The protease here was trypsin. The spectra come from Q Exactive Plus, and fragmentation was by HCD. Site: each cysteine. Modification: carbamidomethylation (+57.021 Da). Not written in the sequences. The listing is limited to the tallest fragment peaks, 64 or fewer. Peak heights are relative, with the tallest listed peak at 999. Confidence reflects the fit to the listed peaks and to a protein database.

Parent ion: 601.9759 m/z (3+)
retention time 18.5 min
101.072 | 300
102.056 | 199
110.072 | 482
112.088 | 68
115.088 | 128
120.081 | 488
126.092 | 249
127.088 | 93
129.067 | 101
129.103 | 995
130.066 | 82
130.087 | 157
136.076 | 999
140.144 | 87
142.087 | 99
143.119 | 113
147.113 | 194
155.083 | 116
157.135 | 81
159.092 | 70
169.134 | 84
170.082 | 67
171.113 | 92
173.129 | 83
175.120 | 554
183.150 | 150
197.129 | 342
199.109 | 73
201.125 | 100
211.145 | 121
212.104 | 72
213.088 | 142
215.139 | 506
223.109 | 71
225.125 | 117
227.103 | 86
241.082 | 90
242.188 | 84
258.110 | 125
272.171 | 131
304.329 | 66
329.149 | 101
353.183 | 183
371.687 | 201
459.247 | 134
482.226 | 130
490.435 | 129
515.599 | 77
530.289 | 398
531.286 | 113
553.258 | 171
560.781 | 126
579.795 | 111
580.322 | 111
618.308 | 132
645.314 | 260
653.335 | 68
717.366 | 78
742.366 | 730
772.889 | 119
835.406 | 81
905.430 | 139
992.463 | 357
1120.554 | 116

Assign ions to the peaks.
175.120  y1 +R
459.247  y3 +FH
530.289  y4 +A
645.314  y5 +D
742.366  y6 +P
371.687  y6(2+)
905.430  y7 +Y
992.463  y8 +S
1120.554  y9 +K
560.781  y9(2+)
717.366  y12(2+) +EAI
772.889  y13-NH3(2+)
225.125  b2-H2O
353.183  b3-H2O
482.226  b4-H2O
553.258  b5-H2O
102.056  a1
215.139  a2
213.088  internal PD
242.188  internal IK
258.110  internal QE
329.149  internal QEA
101.072  immonium Q
110.072  immonium H
112.088  immonium R-NH3
120.081  immonium F
136.076  immonium Y
531.286  y4 isotope

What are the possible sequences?
- ELQEAIKSYPDAFHR	almost certain

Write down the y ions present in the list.
y1, y3, y4, y5, y6, y7, y8, y9 and y12.

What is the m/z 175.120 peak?
Ion y1 is the peak at m/z 175.120: the last residue (R), charge 1+.